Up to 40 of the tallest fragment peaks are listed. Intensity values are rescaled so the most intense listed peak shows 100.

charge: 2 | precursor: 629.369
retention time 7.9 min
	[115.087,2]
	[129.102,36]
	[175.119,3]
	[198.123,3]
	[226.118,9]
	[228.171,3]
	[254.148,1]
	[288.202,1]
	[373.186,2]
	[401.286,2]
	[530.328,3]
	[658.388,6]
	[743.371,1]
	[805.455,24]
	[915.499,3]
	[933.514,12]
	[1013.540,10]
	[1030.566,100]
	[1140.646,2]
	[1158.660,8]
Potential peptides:
1. VKPQFQEILR (almost certain)
Mods: none | Chemical formula: C58H96N16O15 | Cleavages seen: 9 of 9 | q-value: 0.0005 | Measured neutral mass: 1256.723 Da | Order not fixed by the main ion series: none
Peak identities: 175.119 is y1 | 198.123 is int(PQ-CO) | 226.118 is int(PQ) | 228.171 is b2 | 288.202 is y2 | 373.186 is int(PQF) | 401.286 is y3 | 530.328 is y4 | 658.388 is y5 | 743.371 is int(PQFQEI) | 805.455 is y6 | 915.499 is y7-H2O | 933.514 is y7 | 1013.540 is y8-NH3 | 1030.566 is y8 | 1140.646 is y9-H2O | 1158.660 is y9

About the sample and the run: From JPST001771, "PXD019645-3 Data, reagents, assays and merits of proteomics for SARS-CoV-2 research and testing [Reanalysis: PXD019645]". Conditions of this sample: material: cells. Cleaved with trypsin. Spectra were acquired on Orbitrap Fusion Lumos.